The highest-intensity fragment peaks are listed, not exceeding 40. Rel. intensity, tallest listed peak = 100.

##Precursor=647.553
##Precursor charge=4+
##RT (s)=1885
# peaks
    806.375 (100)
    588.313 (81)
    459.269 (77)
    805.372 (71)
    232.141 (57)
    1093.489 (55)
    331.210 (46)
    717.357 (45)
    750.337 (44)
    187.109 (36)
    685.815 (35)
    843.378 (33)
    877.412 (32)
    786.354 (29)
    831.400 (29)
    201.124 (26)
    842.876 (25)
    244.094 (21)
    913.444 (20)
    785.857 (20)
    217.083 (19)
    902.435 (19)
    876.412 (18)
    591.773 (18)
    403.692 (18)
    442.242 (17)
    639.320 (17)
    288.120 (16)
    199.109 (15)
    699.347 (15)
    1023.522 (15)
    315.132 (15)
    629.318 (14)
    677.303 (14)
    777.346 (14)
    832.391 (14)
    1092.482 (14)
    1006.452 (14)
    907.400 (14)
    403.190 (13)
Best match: SVPTEDKKQDQDNAEANEEQVGR [0.90]
Modifications: none
Elemental formula: C103H167N33O45
Theoretical neutral mass: 2586.1794 Da
Bonds covered: 8 of 22
Observed mass: 2586.183 Da
Ions assigned:
187.109	b(2)
199.109	internal PT
232.141	y(2)
244.094	internal QD
315.132	internal NAE
331.210	y(3)
442.242	y(4)-NH3
459.269	y(4)
588.313	y(5)
699.347	y(6)-H2O
717.357	y(6)
831.400	y(7)
902.435	y(8)
907.400	y(16)-NH3^2
1093.489	y(19)-NH3^2

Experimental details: enzyme=trypsin. The instrument in this experiment was Orbitrap Fusion; ions were fragmented by HCD.